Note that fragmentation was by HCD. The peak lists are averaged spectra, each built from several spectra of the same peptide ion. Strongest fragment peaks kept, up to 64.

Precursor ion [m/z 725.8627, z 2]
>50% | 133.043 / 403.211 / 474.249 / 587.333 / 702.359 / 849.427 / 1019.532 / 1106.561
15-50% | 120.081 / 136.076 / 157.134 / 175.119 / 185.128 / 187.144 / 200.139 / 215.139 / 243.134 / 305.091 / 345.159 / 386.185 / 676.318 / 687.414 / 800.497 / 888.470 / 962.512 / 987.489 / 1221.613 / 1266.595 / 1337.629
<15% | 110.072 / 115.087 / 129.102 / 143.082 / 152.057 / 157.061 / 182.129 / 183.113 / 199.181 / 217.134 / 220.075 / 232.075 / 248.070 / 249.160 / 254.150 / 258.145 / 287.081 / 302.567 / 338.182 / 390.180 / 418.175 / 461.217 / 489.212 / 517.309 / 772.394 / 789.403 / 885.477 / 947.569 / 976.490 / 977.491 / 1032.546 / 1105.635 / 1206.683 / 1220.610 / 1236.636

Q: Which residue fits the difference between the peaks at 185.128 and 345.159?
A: Measured gap 160.031 versus residue mass 160.031: a match to cysteine (C) with carbamidomethylation.

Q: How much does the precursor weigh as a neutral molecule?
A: (m/z − 1.00728) × 2 = 1449.711 Da.

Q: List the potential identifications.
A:
1. IAC(+57.02)SGLFDIAPMR (prob. 99%)

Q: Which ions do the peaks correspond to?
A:
- 120.081: imm F
- 133.043: imm C(cam)
- 157.134: a2
- 175.119: y1
- 185.128: b2
- 220.075: internal C(+57.02)S-CO
- 232.075: internal AC(+57.02)
- 248.070: internal C(+57.02)S
- 258.145: internal SGL
- 287.081: internal C(+57.02)SG-H2O
- 305.091: internal C(+57.02)SG
- 345.159: b3
- 386.185: y3-NH3
- 403.211: y3
- 418.175: internal C(+57.02)SGL
- 461.217: a5
- 474.249: y4
- 489.212: b5
- 587.333: y5
- 702.359: y6
- 849.427: y7
- 962.512: y8
- 1019.532: y9
- 1106.561: y10
- 1266.595: y11
- 1337.629: y12

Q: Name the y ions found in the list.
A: y1, y3, y4, y5, y6, y7, y8, y9, y10, y11 and y12.

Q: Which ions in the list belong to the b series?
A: b2, b3 and b5.

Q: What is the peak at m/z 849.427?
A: m/z 849.427 is identified as y7, representing the last 7 residues (FDIAPMR), charge 1+.